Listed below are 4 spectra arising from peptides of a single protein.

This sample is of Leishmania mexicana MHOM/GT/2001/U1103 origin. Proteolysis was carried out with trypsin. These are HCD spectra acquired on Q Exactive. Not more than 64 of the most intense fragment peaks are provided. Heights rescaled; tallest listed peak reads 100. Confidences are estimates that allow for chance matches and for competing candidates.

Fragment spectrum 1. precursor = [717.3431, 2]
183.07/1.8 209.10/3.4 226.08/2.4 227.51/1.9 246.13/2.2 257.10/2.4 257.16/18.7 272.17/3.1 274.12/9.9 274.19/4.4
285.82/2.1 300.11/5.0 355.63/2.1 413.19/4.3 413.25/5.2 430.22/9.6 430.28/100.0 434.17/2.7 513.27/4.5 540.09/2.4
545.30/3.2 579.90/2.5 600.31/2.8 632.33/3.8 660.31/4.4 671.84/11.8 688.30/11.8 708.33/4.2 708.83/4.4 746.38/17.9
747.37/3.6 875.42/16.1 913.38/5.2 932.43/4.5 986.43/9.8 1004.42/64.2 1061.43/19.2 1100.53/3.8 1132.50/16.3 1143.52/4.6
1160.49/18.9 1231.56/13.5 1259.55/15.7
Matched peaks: 246.13 (a2) | 257.16 (y2-NH3) | 274.12 (b2) | 274.19 (y2) | 413.19 (b3-NH3) | 413.25 (y4-NH3) | 430.22 (b3) | 430.28 (y4) | 545.30 (y5) | 632.33 (y6) | 660.31 (a5) | 688.30 (b5) | 708.33 (precursor-H2O(2+)) | 708.83 (precursor-NH3(2+)) | 746.38 (y7) | 875.42 (y8) | 1004.42 (b8) | 1061.43 (b9) | 1132.50 (a10) | 1160.49 (b10) | 1259.55 (b11)
Candidate: LC(+57.02)REENSDGVVR, firm, 99%

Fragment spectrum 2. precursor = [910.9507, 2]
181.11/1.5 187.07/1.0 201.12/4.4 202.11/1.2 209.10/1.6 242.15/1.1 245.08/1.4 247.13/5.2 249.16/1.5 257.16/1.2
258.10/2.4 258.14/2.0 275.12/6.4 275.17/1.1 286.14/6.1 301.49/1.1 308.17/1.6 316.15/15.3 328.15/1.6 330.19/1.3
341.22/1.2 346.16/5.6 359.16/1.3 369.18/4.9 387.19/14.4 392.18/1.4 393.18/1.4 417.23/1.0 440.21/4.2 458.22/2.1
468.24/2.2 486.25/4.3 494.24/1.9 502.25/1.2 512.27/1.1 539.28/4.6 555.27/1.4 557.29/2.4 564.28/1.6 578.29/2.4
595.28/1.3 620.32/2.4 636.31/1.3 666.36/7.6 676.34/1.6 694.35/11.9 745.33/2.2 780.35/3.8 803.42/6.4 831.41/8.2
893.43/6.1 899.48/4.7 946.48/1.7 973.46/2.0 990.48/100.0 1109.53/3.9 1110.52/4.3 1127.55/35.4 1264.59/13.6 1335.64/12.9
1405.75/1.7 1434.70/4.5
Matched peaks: 181.11 (int. AH-CO) | 187.07 (int. DA) | 201.12 (b2) | 209.10 (int. AH) | 242.15 (int. AVA) | 247.13 (int. HH-CO) | 275.12 (int. HH) | 286.14 (int. VDA) | 308.17 (int. VAH) | 316.15 (b3) | 346.16 (int. AHH) | 369.18 (b4-H2O) | 387.19 (b4) | 468.24 (b5-H2O) | 486.25 (b5) | 502.25 (y4-NH3) | 512.27 (b10-H2O(2+)) | 539.28 (b6-H2O) | 555.27 (y9-H2O(2+)) | 557.29 (b6) | 564.28 (y9(2+)) | 620.32 (y5) | 666.36 (a7) | 676.34 (b7-H2O) | 694.35 (b7) | 780.35 (y6) | 803.42 (a8) | 831.41 (b8) | 893.43 (y7) | 973.46 (y8-NH3) | 990.48 (y8) | 1109.53 (y9-H2O) | 1110.52 (y9-NH3) | 1127.55 (y9) | 1264.59 (y10) | 1335.64 (y11) | 1434.70 (y12)
Candidate: TVDAVAHHPLC(+57.02)TC(+57.02)IAR, firm, 99%

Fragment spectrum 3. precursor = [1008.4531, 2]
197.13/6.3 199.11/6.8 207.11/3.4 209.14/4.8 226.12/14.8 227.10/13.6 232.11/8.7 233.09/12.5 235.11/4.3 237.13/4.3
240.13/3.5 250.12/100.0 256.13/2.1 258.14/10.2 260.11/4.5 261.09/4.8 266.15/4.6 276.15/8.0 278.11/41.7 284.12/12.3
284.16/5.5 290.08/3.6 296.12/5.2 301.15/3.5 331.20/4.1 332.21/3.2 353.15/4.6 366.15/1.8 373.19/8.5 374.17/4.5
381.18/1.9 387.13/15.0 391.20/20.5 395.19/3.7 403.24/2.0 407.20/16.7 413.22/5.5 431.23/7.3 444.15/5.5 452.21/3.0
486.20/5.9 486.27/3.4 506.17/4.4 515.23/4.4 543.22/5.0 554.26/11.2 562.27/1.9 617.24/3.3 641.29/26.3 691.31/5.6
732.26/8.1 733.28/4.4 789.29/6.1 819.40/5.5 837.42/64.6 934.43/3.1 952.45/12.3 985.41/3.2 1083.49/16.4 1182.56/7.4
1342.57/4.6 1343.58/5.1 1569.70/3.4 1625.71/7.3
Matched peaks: 197.13 (int. PV) | 199.11 (int. PE-CO) | 207.11 (int. SF-CO) | 227.10 (int. PE) | 235.11 (int. SF) | 250.12 (a2) | 258.14 (y2-H2O) | 260.11 (b2-H2O) | 261.09 (b2-NH3) | 266.15 (int. PVS-H2O) | 276.15 (y2) | 278.11 (b2) | 284.12 (int. GPE) | 284.16 (int. PVS) | 290.08 (int. EC(+57.02)) | 366.15 (int. SFM) | 373.19 (b3-H2O) | 374.17 (b3-NH3) | 387.13 (int. PEC(+57.02)) | 391.20 (b3) | 407.20 (y3) | 431.23 (int. YIGP) | 444.15 (int. GPEC(+57.02)) | 486.20 (int. PEC(+57.02)V) | 506.17 (int. C(+57.02)VMD) | 554.26 (y4) | 562.27 (int. PVSFM) | 641.29 (y5) | 691.31 (int. PVSFME) | 732.26 (int. PEC(+57.02)VMD) | 819.40 (y7-H2O) | 837.42 (y7) | 934.43 (y8-H2O) | 952.45 (y8) | 1083.49 (y9) | 1182.56 (y10) | 1342.57 (y11) | 1343.58 (y11 iso1) | 1625.71 (y14)
Candidate: NYIGPEC(+57.02)VMDPVSFMEK, firm, 99%

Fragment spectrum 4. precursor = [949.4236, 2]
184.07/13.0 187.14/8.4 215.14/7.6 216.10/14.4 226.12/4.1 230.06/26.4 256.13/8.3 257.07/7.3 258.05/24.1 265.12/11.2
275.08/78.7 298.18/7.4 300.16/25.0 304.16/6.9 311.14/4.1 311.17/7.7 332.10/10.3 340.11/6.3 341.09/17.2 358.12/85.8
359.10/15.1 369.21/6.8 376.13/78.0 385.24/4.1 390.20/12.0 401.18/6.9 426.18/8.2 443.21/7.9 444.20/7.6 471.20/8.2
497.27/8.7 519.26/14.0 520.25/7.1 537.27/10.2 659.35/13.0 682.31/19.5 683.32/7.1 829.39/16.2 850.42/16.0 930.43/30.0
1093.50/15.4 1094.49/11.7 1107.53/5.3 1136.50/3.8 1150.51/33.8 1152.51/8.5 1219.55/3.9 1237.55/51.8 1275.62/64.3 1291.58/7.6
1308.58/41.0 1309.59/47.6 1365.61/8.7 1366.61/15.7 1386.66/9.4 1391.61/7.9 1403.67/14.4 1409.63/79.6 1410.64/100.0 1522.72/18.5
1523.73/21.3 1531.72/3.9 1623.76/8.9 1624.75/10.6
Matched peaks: 187.14 (int. TI-CO) | 215.14 (int. TI) | 216.10 (int. NT) | 257.07 (b2-H2O) | 258.05 (b2-NH3) | 265.12 (int. YT) | 275.08 (b2) | 304.16 (y2) | 311.14 (int. FY) | 358.12 (b3-H2O) | 359.10 (b3-NH3) | 376.13 (b3) | 401.18 (y3-NH3) | 471.20 (b4-H2O) | 519.26 (y4) | 682.31 (y5) | 829.39 (y6) | 930.43 (y7) | 1093.50 (y8) | 1150.51 (y9) | 1219.55 (y10-H2O) | 1237.55 (y10) | 1308.58 (y11) | 1309.59 (y11 iso1) | 1391.61 (y12-H2O) | 1409.63 (y12) | 1410.64 (y12 iso1) | 1522.72 (y13) | 1523.73 (y13 iso1) | 1623.76 (y14) | 1624.75 (y14 iso1)
Candidate: C(+57.02)NTITASGYTFYTNER, firm, 99%

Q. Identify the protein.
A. Adenylosuccinate synthetase (LMXM_13_1190, E9APE3).

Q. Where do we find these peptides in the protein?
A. CNTITASGYTFYTNER (114-129), TVDAVAHHPLCTCIAR (189-204), NYIGPECVMDPVSFMEK (239-255), LCREENSDGVVR (354-365).

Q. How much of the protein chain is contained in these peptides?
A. 9% coverage, from 61 of 712 residues.